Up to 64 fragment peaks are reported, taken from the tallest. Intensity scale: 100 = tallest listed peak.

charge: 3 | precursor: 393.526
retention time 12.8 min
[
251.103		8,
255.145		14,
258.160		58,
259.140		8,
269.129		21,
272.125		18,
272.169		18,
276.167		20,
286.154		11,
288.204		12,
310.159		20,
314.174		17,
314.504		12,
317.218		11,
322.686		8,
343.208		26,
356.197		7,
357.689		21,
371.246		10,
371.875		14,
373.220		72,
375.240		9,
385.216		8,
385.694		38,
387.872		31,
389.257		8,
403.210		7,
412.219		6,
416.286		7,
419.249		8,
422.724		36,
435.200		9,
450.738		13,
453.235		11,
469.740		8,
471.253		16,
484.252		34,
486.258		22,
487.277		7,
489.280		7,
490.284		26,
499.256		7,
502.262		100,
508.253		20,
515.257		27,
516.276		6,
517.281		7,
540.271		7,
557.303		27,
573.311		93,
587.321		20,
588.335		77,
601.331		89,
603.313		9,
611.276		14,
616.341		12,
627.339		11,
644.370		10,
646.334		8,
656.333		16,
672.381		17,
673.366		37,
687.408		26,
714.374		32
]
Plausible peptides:
  YDSVSHAMIR (prob. 0.90)
Mods: none | Elemental formula: C50H79N15O16S | Monoisotopic mass: 1177.5550 Da | Intensity explained: 12% | Bond coverage: 7 of 9 | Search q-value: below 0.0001 | Observed mass: 1177.556 Da | Residues the ladder does not order: S3-V4, I9-R10
Fragment annotation:
[
251.103		8 "a2",
255.145		14 "none",
258.160		58 "none",
259.140		8 "none",
269.129		21 "none",
272.125		18 "none",
272.169		18 "none",
276.167		20 "none",
286.154		11 "none",
288.204		12 "y2",
310.159		20 "none",
314.174		17 "y5++",
314.504		12 "none",
317.218		11 "none",
322.686		8 "none",
343.208		26 "none",
356.197		7 "none",
357.689		21 "y6++",
371.246		10 "none",
371.875		14 "none",
373.220		72 "none",
375.240		9 "none",
385.216		8 "none",
385.694		38 "none",
387.872		31 "none",
389.257		8 "none",
403.210		7 "none",
412.219		6 "none",
416.286		7 "none",
419.249		8 "y3",
422.724		36 "none",
435.200		9 "none",
450.738		13 "y8++",
453.235		11 "none",
469.740		8 "none",
471.253		16 "none",
484.252		34 "none",
486.258		22 "none",
487.277		7 "none",
489.280		7 "none",
490.284		26 "y4",
499.256		7 "none",
502.262		100 "none",
508.253		20 "y9++",
515.257		27 "none",
516.276		6 "none",
517.281		7 "none",
540.271		7 "none",
557.303		27 "none",
573.311		93 "none",
587.321		20 "none",
588.335		77 "none",
601.331		89 "none",
603.313		9 "none",
611.276		14 "none",
616.341		12 "none",
627.339		11 "y5",
644.370		10 "none",
646.334		8 "none",
656.333		16 "none",
672.381		17 "none",
673.366		37 "none",
687.408		26 "none",
714.374		32 "y6"
]

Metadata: Species: Myxococcus xanthus. Digest: trypsin. The instrument in this experiment was Orbitrap Exploris 480; ions were fragmented by HCD.